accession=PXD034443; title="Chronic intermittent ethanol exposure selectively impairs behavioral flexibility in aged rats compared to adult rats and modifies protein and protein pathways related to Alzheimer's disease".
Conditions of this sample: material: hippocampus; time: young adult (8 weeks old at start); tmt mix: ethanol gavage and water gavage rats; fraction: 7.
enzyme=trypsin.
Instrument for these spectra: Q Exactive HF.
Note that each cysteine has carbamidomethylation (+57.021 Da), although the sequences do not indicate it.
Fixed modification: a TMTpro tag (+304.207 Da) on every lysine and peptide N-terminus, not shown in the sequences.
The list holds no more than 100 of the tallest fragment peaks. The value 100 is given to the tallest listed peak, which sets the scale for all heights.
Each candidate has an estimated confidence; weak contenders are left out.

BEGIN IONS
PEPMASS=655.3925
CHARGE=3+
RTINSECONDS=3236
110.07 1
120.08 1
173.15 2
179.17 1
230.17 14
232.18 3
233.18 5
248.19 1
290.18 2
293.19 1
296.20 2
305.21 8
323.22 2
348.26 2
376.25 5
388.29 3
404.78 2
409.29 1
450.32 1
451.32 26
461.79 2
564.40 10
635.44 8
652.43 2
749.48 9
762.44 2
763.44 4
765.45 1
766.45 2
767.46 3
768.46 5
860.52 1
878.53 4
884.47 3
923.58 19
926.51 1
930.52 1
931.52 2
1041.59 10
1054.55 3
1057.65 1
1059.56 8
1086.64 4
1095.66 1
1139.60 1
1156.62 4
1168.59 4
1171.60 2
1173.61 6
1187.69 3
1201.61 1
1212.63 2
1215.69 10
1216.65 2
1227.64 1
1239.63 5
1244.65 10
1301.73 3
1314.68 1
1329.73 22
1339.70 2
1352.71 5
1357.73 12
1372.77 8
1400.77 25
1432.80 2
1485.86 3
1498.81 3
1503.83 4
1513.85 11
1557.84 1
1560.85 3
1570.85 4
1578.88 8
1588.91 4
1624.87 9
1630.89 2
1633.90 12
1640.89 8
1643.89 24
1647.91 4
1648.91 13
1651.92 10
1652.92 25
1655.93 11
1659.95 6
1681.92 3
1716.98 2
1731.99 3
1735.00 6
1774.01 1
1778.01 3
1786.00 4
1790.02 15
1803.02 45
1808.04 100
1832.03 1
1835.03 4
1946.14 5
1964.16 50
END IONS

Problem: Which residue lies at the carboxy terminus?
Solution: Lysine, written K.

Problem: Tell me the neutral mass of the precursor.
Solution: 1963.156 Da, i.e. (m/z − 1.00728) × 3.

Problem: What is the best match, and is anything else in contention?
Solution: {"AKDYENAIK": 0.99}

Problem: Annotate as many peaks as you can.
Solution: 451.32 y1 +K, 564.40 y2 +I, 635.44 y3 +A, 749.48 y4 +N, 878.53 y5 +E, 1041.59 y6 +Y, 1156.62 y7 +D, 1588.91 y8 +K, 376.25 b1 +A, 404.78 b2++ +K, 923.58 b3 +D, 1086.64 b4 +Y, 1215.69 b5 +E, 1329.73 b6 +N, 1400.77 b7 +A, 1513.85 b8 +I, 860.52 y5-H2O, 1139.60 y7-NH3, 348.26 a1, 1187.69 a5, 1301.73 a6, 1372.77 a7, 1485.86 a8, 1964.16 precursor, 305.21 intact tag